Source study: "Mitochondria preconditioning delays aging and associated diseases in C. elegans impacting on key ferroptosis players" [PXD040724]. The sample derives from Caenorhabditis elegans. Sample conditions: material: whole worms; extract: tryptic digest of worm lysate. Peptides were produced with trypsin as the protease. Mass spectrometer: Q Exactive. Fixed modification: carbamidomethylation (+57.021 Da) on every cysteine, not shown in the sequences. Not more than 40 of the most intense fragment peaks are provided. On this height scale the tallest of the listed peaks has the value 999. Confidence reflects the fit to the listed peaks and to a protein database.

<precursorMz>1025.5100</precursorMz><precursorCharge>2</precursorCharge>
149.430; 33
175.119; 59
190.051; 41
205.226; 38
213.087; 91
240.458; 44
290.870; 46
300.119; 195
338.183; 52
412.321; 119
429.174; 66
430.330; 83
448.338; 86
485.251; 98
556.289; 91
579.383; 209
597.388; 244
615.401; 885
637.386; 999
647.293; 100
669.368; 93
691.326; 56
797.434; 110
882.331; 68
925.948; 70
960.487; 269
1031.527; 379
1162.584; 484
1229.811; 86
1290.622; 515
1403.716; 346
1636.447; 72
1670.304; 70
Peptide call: ISPDSFIQMAYQLAFYR
Certainty: very strong
Mods: none
Calculated mass: 2049.0030 Da
Error: +1.2 ppm
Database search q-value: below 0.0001
Marked peaks: 175.119 = y_1 +R; 338.183 = y_2 +Y; 485.251 = y_3 +F; 556.289 = y_4 +A; 669.368 = y_5 +L; 797.434 = y_6 +Q; 960.487 = y_7 +Y; 1031.527 = y_8 +A; 1162.584 = y_9 +M; 1290.622 = y_10 +Q; 1403.716 = y_11 +I; 647.293 = b_6; 213.087 = int(PD); 300.119 = int(SPD)